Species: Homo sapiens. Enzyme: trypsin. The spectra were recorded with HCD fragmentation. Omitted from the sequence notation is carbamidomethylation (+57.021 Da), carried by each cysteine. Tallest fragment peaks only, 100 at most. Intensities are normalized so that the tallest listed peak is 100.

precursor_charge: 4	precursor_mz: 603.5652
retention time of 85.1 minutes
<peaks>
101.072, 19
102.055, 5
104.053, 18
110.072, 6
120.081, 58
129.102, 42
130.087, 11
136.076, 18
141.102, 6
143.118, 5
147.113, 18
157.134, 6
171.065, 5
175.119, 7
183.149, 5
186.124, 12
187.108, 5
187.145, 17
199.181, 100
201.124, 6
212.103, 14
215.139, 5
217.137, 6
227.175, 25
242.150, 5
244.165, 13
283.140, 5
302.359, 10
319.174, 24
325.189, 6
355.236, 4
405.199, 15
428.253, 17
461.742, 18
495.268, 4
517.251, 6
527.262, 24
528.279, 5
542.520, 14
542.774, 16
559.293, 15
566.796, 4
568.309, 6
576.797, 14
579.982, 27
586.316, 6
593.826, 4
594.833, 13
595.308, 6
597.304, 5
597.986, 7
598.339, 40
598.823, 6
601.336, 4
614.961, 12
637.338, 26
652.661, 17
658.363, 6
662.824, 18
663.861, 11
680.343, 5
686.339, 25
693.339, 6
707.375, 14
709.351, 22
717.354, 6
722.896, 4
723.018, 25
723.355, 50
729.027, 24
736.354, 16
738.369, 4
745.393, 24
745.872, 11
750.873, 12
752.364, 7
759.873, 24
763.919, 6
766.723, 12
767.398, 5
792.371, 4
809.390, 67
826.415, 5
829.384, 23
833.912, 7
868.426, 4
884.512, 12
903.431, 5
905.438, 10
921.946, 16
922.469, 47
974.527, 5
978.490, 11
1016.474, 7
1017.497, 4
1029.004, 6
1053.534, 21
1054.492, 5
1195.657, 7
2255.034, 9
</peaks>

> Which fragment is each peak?
y1 at 147.113, y5 at 637.338, y5^2 at 319.174, y6 at 752.364, y7 at 809.390, y7^2 at 405.199, y8 at 922.469, y8^2 at 461.742, y9^2 at 527.262, y10^2 at 576.797, y12^2 at 662.824, y13^2 at 736.354, y15^2 at 829.384, y17^2 at 921.946, y17^3 at 614.961, y18^2 at 978.490, y18^3 at 652.661, y19^2 at 1029.004, y19^3 at 686.339, y20^3 at 729.027, y21^3 at 766.723, b2 at 227.175, b3 at 355.236, b14^2 at 745.393, y1-18 at 129.102, y1-17 at 130.087, y7-17 at 792.371, y8-17 at 905.438, a2 at 199.181, internal GK at 186.124, internal TI-28 at 187.145, internal TI at 215.139, internal LQ at 242.150, immonium Q at 101.072, immonium E at 102.055, immonium M at 104.053, immonium F at 120.081, immonium Y at 136.076

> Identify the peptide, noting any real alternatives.
LLQTIGKGEFGDVMLGDYRGNK
Confidence: 99%

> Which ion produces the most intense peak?
That's a2 at m/z 199.181, in other words the first 2 residues (LL), charge 1+, minus CO.

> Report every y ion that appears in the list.
y1, y5, y6, y7, y8, y9, y10, y12, y13, y15, y17, y18, y19, y20 and y21.

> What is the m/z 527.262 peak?
The m/z 527.262 peak is y9^2, meaning the last 9 residues (MLGDYRGNK), charge 2+.

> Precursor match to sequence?
That is an error of +0.1 ppm, since the calculated m/z is 603.5651.